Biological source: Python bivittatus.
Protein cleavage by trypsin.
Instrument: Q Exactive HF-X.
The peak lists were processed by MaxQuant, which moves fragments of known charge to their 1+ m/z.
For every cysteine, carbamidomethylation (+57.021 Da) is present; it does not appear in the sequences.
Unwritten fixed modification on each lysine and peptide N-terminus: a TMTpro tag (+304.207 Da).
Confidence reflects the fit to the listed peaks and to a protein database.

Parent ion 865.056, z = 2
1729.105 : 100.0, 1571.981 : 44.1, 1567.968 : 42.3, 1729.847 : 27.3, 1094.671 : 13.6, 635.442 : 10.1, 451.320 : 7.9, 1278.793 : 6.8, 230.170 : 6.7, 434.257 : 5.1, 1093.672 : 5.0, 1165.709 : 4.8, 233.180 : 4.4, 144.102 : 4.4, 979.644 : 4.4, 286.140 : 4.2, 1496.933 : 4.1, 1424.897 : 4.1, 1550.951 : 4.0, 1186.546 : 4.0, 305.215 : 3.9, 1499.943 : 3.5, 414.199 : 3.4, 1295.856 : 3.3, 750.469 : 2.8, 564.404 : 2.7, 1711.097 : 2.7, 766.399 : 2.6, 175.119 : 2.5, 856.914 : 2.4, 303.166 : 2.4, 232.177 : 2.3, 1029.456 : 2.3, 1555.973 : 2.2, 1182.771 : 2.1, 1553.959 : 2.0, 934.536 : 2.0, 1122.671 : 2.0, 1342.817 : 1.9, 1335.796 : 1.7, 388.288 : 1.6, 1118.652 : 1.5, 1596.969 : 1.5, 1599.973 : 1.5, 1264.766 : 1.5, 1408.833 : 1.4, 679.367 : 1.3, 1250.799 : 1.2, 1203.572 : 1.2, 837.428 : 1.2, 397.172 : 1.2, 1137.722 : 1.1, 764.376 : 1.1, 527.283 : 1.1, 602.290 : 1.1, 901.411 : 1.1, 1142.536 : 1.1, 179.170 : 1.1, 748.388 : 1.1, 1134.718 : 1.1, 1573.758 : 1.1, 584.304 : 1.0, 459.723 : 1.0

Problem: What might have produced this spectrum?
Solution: EIKDALK
ID confidence: 0.99
Next best: none

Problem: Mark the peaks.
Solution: y1 at 451.320 | y2 at 564.404 | y3 at 635.442 | y4 at 750.469 | y5 at 1182.771 | y6 at 1295.856 | b1 at 434.257 | b3 at 979.644 | b4 at 1094.671 | b5 at 1165.709 | b6 at 1278.793 | a6 at 1250.799 | precursor at 1729.105 | tag ion at 305.215

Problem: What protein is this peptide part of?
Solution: Annexin (LOC103063232, A0A9F2REI1), residues 100 to 106.